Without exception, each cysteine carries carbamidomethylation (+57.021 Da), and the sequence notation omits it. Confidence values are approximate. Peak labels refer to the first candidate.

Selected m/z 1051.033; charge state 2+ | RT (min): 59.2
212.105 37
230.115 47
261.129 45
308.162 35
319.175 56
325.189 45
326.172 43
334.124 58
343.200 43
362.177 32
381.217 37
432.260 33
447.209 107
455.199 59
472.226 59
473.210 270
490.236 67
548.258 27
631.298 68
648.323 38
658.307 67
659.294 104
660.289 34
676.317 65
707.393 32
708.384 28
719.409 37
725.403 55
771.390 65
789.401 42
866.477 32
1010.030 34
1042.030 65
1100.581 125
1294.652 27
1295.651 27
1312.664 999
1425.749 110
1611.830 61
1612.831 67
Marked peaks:
319.175,y3 +SGR
432.260,y4 +L
719.409,y7 +SSL
866.477,y8 +F
1100.581,y10 +SF
1312.664,y12 +PD
1425.749,y13 +I
1611.830,y14 +W
230.115,b2 +QT
343.200,b3 +L
490.236,b4 +M(+15.99)
676.317,b5 +W
789.401,b6 +I
1294.652,y12-H2O
648.323,y12-NH3²⁺
212.105,b2-H2O
325.189,b3-H2O
326.172,b3-NH3
472.226,b4-H2O
473.210,b4-NH3
658.307,b5-H2O
659.294,b5-NH3
725.403,b6-CH4SO
771.390,b6-H2O
1042.030,parent-H2O²⁺
261.129,int(LM(+15.99))
334.124,int(M(+15.99)W)
362.177,int(TLM(+15.99))
447.209,int(LM(+15.99)W)
548.258,int(TLM(+15.99)W)
1295.651,y12-H2O 13C
1612.831,y14 13C
Suggested sequence: QTLM(+15.99)WIPDSFFSSLLSGR, 0.99
Modifications: oxidation on M4 | Molecular formula: C96H145N23O28S | Monoisotopic mass: 2100.0350 Da | Source protein: BTB/POZ domain-containing protein KCTD3 (KCTD3, Q9Y597) | Organism: Homo sapiens | Observed mass: 2100.051 Da

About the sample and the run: Organism(s): Homo sapiens. The proteins had been digested by trypsin. MS2 fragmentation method: HCD.